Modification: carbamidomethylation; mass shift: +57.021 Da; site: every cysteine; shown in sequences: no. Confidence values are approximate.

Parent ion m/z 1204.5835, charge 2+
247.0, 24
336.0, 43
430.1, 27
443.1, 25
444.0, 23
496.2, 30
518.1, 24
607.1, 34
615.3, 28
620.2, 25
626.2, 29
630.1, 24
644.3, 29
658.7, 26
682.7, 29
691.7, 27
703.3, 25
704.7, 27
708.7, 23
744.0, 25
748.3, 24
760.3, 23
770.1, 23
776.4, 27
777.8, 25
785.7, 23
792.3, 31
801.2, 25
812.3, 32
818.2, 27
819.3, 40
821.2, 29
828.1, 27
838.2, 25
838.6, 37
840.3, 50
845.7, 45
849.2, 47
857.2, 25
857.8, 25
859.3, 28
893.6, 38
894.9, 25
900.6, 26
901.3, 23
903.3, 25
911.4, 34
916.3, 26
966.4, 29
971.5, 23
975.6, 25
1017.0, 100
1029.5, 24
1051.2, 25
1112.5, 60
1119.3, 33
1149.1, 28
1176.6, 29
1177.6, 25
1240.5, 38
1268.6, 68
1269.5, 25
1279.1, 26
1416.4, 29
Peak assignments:
* 247.0 = y2
* 644.3 = b5
* 840.3 = b7
* 911.4 = b8
* 1112.5 = b10
* 1268.6 = b12
* 792.3 = y7-H2O
* 626.2 = b5-H2O
* 1269.5 = b12 M+1
Matches:
1. ILM(ox)NRPVASNGVNSEDLMGFLD - 90%
Bonds covered: 6 of 21
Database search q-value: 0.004
Taxon: Trichodesmium erythraeum
Measured neutral mass: 2407.152 Da

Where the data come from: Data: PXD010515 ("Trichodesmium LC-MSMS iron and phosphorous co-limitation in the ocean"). Organism: Trichodesmium erythraeum IMS101. Sample conditions: strain: IMS101. Peptides were generated by digestion with trypsin. MS used: Orbitrap Fusion. Expect fragment mass errors of up to 0.5 m/z.